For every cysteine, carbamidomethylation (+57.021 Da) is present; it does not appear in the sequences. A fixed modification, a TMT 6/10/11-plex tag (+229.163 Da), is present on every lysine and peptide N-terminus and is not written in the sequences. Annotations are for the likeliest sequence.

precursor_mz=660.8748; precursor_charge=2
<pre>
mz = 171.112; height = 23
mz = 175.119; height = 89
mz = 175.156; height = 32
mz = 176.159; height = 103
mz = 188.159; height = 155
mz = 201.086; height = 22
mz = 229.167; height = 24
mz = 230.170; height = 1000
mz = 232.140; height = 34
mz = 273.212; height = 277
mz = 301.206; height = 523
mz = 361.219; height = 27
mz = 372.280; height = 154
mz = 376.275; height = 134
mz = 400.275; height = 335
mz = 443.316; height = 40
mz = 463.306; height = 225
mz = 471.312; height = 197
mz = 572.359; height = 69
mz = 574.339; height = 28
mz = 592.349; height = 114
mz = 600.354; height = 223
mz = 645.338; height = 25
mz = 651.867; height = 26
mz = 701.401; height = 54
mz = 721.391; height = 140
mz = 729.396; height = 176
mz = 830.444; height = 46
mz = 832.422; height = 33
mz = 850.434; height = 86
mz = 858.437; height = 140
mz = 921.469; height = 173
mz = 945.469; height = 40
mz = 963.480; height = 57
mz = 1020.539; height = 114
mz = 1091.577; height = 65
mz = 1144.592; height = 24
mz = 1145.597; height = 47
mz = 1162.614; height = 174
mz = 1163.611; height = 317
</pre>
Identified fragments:
230.170,tag ion
301.206,b1
400.275,b2
273.212,a1
463.306,y2
600.354,b4
471.312,b3
729.396,b5
921.469,y6
372.280,a2
858.437,b6
721.391,y4
376.275,y1
592.349,y3
1020.539,y7
850.434,y5
572.359,a4
701.401,a5
830.444,a6
945.469,b7
443.316,a3
832.422,y5-H2O
574.339,y3-H2O
651.867,prec-H2O++
171.112,int(VA)
201.086,int(AE)
Proposed sequence: AVAEEESK [99%]
Mods: only the fixed ones
Molecular formula: C51[13C]8H99N11[15N]2O20
Precursor mass error: +0.9 ppm
Matched intensity: 79%
Backbone bonds with an ion: 7 of 7
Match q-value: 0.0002
From protein: Cytoplasmic 60S subunit biogenesis factor ZNF622 (ZNF622, Q969S3)
Location: 56-63
Species: Homo sapiens
Neutral mass: 1319.735 Da

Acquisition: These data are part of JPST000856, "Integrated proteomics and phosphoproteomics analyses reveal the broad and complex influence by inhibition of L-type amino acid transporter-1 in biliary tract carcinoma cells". The sample comes from Homo sapiens. Peptides were produced with trypsin as the protease. Data were collected on Q Exactive.